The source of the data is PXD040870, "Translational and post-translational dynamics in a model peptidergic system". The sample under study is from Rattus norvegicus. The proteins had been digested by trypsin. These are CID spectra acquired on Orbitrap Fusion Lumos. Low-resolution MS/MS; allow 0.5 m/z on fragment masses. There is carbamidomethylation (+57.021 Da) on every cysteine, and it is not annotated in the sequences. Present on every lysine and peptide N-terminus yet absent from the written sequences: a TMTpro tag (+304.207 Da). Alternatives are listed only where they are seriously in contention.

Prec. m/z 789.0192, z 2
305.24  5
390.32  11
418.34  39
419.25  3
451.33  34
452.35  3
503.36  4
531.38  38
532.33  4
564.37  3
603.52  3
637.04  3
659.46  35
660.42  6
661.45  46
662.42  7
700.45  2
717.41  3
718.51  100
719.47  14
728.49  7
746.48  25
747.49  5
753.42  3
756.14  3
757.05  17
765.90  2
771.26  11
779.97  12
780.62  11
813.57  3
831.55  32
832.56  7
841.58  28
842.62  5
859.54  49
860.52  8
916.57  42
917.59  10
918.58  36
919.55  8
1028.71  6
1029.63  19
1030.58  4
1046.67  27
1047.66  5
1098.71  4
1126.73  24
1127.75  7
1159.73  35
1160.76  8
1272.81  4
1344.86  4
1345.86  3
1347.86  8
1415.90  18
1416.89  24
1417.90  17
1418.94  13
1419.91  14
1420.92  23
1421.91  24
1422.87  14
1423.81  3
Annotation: y4 at 718.51; b5 at 859.54; y3 at 661.45; b6 at 916.57; b1 at 418.34; b2 at 531.38; y6 at 918.58; b3 at 659.46; y8 at 1159.73; y1 at 451.33; y5 at 831.55; b5-H2O at 841.58; y7 at 1046.67; b4 at 746.48; b8 at 1126.73; y7-NH3 at 1029.63; y4 M+1 at 719.47; p-H2O 2+ at 779.97; a1 at 390.32; b6 M+1 at 917.59; y6 M+1 at 919.55; b5 M+1 at 860.52; y8 M+1 at 1160.76; b4-H2O at 728.49; y3 M+1 at 662.42; y5 M+1 at 832.56; b8 M+1 at 1127.75; y7-H2O at 1028.71; b3 M+1 at 660.42; y7 M+1 at 1047.66; b4 M+1 at 747.49; b2 M+1 at 532.33; y7-NH3 M+1 at 1030.58; a2 at 503.36; a8 at 1098.71; y5-H2O at 813.57; y2 at 564.37; y1 M+1 at 452.35; b1 M+1 at 419.25; y4-H2O at 700.45
Sequence: LIQSLGPLK (0.99)
Formula: C61[13C]14H131N13[15N]4O18; Matched intensity: 76%; Cleavages seen: 8 of 8; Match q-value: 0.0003; Precursor neutral mass: 1576.024 Da; Residues whose order the peaks leave open: none